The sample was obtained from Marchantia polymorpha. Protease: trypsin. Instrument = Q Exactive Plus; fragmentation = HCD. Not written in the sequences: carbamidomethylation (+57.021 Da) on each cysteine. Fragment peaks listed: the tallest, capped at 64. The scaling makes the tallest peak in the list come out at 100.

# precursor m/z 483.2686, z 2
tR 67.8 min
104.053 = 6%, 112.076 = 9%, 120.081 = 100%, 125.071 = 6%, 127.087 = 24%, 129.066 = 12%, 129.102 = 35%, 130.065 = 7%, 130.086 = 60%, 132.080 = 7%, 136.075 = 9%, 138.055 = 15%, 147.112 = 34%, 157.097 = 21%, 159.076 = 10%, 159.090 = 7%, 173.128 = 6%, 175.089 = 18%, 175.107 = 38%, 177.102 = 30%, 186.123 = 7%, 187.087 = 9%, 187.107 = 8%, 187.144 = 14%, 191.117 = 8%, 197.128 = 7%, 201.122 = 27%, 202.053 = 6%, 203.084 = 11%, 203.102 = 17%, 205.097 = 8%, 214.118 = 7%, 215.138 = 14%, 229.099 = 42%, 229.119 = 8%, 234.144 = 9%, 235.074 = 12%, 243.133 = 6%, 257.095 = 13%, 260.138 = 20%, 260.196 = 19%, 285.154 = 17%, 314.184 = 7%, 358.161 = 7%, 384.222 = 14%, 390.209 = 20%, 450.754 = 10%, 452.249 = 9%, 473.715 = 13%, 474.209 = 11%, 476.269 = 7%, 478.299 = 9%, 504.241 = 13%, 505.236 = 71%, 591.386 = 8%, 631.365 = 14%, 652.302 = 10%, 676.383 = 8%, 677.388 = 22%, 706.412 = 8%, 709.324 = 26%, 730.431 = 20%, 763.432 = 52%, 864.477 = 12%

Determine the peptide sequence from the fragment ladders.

Precursor m/z 483.2686, charge 2+, neutral mass 964.523 Da.

From a start of water plus a proton (19.018), the y ions read from the C-terminal end:
y1 147.112: +128.094 = K
y2 260.196: +113.084 = L/I
y4 478.299: +218.103 = a gap, perhaps A + F
y5 591.386: +113.087 = L/I
y6 706.412: +115.026 = D
y7 763.432: +57.020 = G
y8 864.477: +101.045 = T
From the last y ion up to MH+: 101.05 = T

Together the steps give TTGDL[218.103]LK, with each open stretch written as its mass. Mass does not tell L from I, so L stands for either.

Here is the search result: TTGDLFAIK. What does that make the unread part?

- FA: calculated 218.106, observed 218.103
The whole peptide comes to 964.523 Da, against 964.523 measured.

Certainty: 0.99
Peak labels:
ion	m/z
y1	147.112
y2	260.196
y4	478.299
y5	591.386
y6	706.412
y7	763.432
y8	864.477
b2	203.102
y1-H2O	129.102
y1-NH3	130.086
a2	175.107
imm(F)	120.081